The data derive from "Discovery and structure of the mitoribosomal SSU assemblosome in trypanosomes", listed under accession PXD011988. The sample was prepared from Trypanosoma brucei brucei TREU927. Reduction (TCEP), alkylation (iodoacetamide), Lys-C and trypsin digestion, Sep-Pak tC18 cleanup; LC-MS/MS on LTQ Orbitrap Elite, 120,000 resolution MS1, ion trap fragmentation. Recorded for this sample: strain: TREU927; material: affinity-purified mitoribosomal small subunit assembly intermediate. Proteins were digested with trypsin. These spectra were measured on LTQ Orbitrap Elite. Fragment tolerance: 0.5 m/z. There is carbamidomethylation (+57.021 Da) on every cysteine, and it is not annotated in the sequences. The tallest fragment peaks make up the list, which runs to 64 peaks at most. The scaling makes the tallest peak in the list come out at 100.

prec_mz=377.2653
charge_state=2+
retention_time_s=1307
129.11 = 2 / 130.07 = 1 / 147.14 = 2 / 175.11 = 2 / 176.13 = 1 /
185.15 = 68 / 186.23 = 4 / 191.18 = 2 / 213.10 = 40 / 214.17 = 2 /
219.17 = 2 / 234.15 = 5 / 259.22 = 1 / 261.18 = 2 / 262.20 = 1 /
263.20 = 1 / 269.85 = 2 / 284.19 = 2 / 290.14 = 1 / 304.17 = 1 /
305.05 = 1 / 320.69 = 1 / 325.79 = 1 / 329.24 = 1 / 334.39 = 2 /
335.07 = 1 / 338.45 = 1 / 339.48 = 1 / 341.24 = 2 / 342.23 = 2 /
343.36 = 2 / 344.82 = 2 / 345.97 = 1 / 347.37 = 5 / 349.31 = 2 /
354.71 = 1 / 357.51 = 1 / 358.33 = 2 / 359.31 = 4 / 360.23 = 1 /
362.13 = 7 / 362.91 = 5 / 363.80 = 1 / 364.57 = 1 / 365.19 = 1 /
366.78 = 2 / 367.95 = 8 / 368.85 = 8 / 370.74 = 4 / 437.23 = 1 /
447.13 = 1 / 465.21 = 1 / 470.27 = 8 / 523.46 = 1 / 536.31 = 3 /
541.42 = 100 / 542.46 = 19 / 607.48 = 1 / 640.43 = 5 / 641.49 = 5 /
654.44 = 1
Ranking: {"LVAPLIK": "90%"}
Precursor mass error: +0.0 ppm; Backbone bonds with an ion: 3 of 6; Species: Trypanosoma brucei; Neutral mass: 752.516 Da
Assigned peaks:
| m/z | ion |
|---|---|
| 129.11 | y1-H2O |
| 185.15 | a2 |
| 213.10 | b2 |
| 284.19 | b3 |
| 470.27 | y4 |
| 541.42 | y5 |
| 542.46 | y5 isotope |
| 640.43 | y6 |